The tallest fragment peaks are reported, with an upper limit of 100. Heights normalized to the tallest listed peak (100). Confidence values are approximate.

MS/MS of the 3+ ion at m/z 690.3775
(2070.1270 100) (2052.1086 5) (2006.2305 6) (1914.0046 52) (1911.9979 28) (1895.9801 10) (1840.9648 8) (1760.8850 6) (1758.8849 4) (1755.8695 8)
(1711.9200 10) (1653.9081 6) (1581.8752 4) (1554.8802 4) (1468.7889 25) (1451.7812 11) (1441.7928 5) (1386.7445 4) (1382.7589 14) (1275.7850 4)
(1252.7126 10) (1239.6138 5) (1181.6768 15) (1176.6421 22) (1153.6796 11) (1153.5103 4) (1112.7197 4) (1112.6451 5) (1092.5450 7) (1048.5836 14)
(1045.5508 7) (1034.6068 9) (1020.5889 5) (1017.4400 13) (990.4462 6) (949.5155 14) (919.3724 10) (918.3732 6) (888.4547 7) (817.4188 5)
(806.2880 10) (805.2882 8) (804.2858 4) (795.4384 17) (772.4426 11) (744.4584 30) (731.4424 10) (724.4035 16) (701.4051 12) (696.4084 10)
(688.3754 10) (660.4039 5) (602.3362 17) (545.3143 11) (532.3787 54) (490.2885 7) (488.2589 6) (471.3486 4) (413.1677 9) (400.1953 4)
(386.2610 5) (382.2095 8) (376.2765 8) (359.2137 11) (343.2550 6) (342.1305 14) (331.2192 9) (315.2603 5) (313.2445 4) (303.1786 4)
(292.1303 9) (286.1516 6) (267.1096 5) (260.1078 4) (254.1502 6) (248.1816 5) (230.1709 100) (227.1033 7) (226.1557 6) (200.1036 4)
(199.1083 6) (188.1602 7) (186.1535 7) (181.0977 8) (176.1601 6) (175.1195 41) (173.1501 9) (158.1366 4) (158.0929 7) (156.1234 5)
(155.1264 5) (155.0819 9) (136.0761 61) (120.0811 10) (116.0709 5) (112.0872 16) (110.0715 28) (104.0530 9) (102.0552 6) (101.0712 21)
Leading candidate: [+229.1629]-EGGK[+229.1629]FGFAESIANQR
Reliability: very strong, 99%
Close rivals: -
Mods: a TMT 6/10/11-plex tag on the N-terminus and a TMT 6/10/11-plex tag on K4 | Molecular formula: C86[13C]8H147N23[15N]2O27 | Matched intensity: 29% | Bond coverage: 12 of 14 | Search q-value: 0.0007 | Species: Homo sapiens
Ion assignments: y1+ 175.1195, y2+ 303.1786, y4+ 488.2589, y6+ 688.3754, y7+ 817.4188, y8+ 888.4547, y10+ 1092.5450, y11+ 1239.6138, y13+ 1653.9081, b1+ 359.2137, b6+ 1034.6068, b7+ 1181.6768, b8+ 1252.7126, b10+ 1468.7889, b11+ 1581.8752, y1-NH3+ 158.0929, y2-NH3+ 286.1516, y3-NH3+ 400.1953, a1+ 331.2192, a7+ 1153.6796, Q immonium 101.0712, E immonium 102.0552, R-NH3 immonium 112.0872, F immonium 120.0811, tag ion 230.1709

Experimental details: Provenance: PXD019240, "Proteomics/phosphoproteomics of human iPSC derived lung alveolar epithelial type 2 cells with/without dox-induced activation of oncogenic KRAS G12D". Organism(s): Homo sapiens. The sample: strain: iPSC line with NKX2-1 GFP and SFTPC tdTomato reporters; material: iPSC-derived alveolar epithelial type 2 cells; genotype: doxycycline-inducible KRAS G12D in AAVS1; extract: whole proteome; tmt mix: doxycycline vs vehicle. Cleaved with trypsin. Which instrument? Q Exactive HF-X. Peaks come from MaxQuant's processed lists, in which most multiply charged fragments are given as 1+.